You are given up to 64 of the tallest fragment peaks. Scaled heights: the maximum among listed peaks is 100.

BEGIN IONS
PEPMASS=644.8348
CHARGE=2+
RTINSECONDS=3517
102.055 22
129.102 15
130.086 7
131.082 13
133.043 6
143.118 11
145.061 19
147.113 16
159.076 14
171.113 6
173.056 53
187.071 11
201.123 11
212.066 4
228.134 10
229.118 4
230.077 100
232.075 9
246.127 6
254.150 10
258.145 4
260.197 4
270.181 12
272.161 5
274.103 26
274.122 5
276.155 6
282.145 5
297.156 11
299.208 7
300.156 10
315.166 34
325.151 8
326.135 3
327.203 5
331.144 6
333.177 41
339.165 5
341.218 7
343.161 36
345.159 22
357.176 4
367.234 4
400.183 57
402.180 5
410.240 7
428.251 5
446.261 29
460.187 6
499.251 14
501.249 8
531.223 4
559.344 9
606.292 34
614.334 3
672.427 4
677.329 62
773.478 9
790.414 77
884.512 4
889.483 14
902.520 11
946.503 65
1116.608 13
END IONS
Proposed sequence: [+43.0058]-EGLGVIAC[+57.0215]IGEK (99%)
Modifications: carbamylation on the N-terminus and carbamidomethylation on C8; Formula: C54H93N15O19S; Calculated mass: 1287.6493 Da; Error: +4.5 ppm; Matched intensity: 85%; Protein: Triosephosphate isomerase (TPI1, P60174)
Matched peaks:
- y1, 147.113
- y2, 276.155
- y3, 333.177
- y4, 446.261
- y5, 606.292
- y6, 677.329
- y6++, 339.165
- y7, 790.414
- y8, 889.483
- y9, 946.503
- y11, 1116.608
- b1, 173.056
- b2, 230.077
- b3, 343.161
- b4, 400.183
- b5, 499.251
- y1-H2O, 129.102
- y1-NH3, 130.086
- y2-H2O, 258.145
- y4-H2O, 428.251
- b2-H2O, 212.066
- b3-H2O, 325.151
- a1, 145.061
- a3, 315.166
- int. GL-CO, 143.118
- int. GE-CO, 159.076
- int. GL, 171.113
- int. GE, 187.071
- int. GLG, 228.134
- int. AC[+57.0215], 232.075
- int. C[+57.0215]I-CO, 246.127
- int. LGV, 270.181
- int. C[+57.0215]I, 274.122
- int. IGE-H2O, 282.145
- int. IGE, 300.156
- int. GLGV, 327.203
- int. C[+57.0215]IG, 331.144
- int. GVIA, 341.218
- int. IAC[+57.0215], 345.159
- int. AC[+57.0215]IG, 402.180
- int. C[+57.0215]IGE, 460.187
- Imm-E, 102.055
- Imm-C(cam), 133.043

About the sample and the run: This sample is of Homo sapiens origin. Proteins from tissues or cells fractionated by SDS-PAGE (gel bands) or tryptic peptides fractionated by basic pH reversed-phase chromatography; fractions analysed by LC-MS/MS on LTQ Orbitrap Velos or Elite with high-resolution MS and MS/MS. Recorded for this sample: clinical group: histologically normal; time: adult; material: kidney; extract: basic reversed-phase peptide fractionation; method: basic reversed-phase fractionation, LTQ Orbitrap Velos; fraction: 10. Peptide fragmentation: HCD.